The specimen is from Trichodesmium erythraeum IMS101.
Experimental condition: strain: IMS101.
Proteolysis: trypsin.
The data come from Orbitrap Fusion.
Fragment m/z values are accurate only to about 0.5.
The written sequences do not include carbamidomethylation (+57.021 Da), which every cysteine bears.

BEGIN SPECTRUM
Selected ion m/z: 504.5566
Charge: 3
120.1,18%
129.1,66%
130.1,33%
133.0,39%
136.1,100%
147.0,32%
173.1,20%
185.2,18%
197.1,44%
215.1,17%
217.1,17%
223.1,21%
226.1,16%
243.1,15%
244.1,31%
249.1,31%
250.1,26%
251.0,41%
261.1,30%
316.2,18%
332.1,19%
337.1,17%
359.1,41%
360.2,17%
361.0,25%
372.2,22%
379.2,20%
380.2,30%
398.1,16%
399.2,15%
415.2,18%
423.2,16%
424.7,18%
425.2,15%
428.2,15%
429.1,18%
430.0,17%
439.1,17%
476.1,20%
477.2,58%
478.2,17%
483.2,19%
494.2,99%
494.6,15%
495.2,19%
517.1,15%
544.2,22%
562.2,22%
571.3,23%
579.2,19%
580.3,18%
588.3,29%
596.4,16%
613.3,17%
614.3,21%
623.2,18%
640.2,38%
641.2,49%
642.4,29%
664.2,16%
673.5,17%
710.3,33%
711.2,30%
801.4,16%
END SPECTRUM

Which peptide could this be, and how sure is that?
{"HLQDFCAYSENK": "near certain, 99%"}

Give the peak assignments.
mz,ion
147.0,y1+
261.1,y2+
477.2,y4+
640.2,y5+
251.0,b2+
379.2,b3+
494.2,b4+
641.2,b5+
562.2,b9++
129.1,y1-H2O+
476.1,b4-H2O+
223.1,a2+
613.3,a5+
623.2,b5-H2O+ or y5-NH3+
120.1,immonium F
136.1,immonium Y
478.2,y4+ M+1

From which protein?
Peptidase M61 (Tery_1038, Q117B4), residues 74 to 85.